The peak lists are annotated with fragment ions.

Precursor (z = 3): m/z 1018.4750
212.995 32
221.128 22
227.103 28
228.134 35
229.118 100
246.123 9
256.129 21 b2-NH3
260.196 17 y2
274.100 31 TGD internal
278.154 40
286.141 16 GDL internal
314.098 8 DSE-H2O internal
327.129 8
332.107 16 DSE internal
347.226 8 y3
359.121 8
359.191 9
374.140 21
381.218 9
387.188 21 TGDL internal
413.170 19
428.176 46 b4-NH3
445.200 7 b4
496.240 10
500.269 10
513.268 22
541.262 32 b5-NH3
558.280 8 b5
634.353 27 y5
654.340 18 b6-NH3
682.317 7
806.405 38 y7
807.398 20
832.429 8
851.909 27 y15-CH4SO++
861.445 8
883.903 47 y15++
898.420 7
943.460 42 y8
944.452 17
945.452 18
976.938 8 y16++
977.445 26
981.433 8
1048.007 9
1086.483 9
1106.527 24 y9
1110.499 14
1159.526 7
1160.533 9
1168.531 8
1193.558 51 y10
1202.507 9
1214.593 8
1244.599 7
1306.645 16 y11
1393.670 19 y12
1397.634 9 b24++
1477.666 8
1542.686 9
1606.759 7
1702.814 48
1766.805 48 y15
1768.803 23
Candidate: K[Carbamyl]TGDLIVDSEWPEM[Oxidation]SLSYHGDWTSLK - 65%; or [Carbamyl]-KTGDLIVDSEWPEM[Oxidation]SLSYHGDWTSLK - 25%
Source protein: Vitellogenin domain-containing protein (DPMN_192633, A0A9D4BFA6)
Location: 1127-1152
Species: Dreissena polymorpha
Neutral mass: 3052.403 Da

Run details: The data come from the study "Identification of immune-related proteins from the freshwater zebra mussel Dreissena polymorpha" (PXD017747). Taxon: Dreissena polymorpha. The digesting enzyme was trypsin. Recorded on Q Exactive HF.